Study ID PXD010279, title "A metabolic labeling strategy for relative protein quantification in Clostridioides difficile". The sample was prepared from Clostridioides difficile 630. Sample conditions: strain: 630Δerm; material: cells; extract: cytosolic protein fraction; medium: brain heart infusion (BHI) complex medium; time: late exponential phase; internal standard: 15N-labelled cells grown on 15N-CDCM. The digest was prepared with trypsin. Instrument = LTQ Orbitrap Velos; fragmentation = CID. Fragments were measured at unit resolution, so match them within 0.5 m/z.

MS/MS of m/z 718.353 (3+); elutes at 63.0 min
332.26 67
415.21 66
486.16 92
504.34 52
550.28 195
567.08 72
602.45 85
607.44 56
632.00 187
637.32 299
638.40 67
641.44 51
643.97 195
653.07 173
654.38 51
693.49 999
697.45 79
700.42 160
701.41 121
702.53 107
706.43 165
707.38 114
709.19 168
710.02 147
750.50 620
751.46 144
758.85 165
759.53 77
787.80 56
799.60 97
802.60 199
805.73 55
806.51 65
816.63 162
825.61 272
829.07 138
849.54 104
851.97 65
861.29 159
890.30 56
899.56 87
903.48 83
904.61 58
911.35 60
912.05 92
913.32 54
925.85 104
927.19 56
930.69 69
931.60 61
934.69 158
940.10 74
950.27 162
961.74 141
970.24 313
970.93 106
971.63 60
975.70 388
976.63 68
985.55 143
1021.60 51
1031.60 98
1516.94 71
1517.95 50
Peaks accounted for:
332.26 y4
550.28 y6
637.32 y7
750.50 y8
849.54 y9
950.27 y10
1021.60 y11
825.61 y19++
861.29 y20++
934.69 y21++
504.34 b5
903.48 b10
602.45 b14++
653.07 b15++
1516.94 b17
758.85 b17++
802.60 b18++
911.35 b20++
940.10 b21++
975.70 b22++
816.63 y19-H2O++
851.97 y20-H2O++
415.21 b4-H2O
486.16 b5-H2O
643.97 b15-H2O++
693.49 b16-H2O++
829.07 b19-H2O++
638.40 y7 isotope
751.46 y8 isotope
904.61 b10 isotope
1517.95 b17 isotope
Likeliest peptide: EGVFAGGDAVTGAATVISAM(ox)GAGK
Confidence in the match: 90%
Formula: C91H149N25O33S | Explained intensity: 62% | Source protein: Glutamate synthase (aspB1, Q18C58) | Residues: 425-448 | Protein's organism: Clostridioides difficile | Neutral mass: 2152.037 Da | Order taken from the database: E1-V3, G6-V10, T11-A13, A19-M20, G23-K24